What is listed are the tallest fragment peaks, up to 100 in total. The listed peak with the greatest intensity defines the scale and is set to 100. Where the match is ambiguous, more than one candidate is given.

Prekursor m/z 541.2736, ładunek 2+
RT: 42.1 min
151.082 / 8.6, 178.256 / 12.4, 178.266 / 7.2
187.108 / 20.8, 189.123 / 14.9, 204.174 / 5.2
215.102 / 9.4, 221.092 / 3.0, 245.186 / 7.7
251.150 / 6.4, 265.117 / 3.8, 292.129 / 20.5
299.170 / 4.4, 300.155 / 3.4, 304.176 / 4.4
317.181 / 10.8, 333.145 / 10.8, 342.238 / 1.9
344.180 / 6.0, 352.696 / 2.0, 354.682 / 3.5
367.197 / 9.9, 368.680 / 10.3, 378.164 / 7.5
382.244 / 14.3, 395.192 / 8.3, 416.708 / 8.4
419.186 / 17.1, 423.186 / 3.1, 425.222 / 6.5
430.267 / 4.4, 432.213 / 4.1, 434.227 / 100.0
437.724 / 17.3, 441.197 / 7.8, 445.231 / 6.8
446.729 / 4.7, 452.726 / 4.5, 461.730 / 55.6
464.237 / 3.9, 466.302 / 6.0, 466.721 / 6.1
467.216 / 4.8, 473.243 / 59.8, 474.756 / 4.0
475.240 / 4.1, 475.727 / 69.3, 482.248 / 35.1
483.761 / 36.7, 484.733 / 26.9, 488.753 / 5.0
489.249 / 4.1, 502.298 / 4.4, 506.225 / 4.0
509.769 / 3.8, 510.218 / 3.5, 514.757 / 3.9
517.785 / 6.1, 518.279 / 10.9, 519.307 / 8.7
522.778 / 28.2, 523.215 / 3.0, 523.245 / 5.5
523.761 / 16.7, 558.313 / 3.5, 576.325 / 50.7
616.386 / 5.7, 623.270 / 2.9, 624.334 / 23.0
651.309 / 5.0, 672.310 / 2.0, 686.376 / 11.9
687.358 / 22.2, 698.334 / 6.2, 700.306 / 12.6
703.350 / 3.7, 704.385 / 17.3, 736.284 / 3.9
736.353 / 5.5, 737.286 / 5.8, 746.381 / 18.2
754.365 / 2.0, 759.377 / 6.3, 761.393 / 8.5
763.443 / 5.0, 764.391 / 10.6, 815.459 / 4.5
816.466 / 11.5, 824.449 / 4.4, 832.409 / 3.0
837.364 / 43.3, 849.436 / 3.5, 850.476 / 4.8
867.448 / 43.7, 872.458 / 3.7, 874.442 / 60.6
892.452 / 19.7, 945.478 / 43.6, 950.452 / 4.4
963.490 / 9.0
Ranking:
1. DVYQGHHLL | 0.99
Elemental formula: C49H72N14O14
Calculated monoisotopic mass: 1080.5352 Da
Mass error: -2.4 ppm
Matched intensity: 39%
Bonds covered: 8 of 8
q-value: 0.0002
Observed mass: 1080.533 Da
Order not fixed by the main ion series: none
Annotated peaks:
mz,ion
187.108,a2
215.102,b2
245.186,y2
344.180,y6-NH3 2+
352.696,y6 2+
378.164,b3
382.244,y3
419.186,b7 2+
434.227,y7 2+
445.231,internal GHHL
466.721,b8-H2O 2+
467.216,b8-NH3 2+
475.727,b8 2+
483.761,y8 2+
506.225,b4
519.307,y4
576.325,y5
672.310,a6
687.358,y6-NH3
700.306,b6
704.385,y6
837.364,b7
867.448,y7
950.452,b8

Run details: Sample: Homo sapiens. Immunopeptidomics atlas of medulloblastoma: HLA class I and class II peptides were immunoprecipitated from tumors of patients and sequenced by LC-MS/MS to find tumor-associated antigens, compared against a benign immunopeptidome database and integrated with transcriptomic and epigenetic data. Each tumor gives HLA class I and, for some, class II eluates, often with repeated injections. The samples were not digested with a protease. Mass spectrometer Orbitrap Fusion Lumos, fragmentation CID.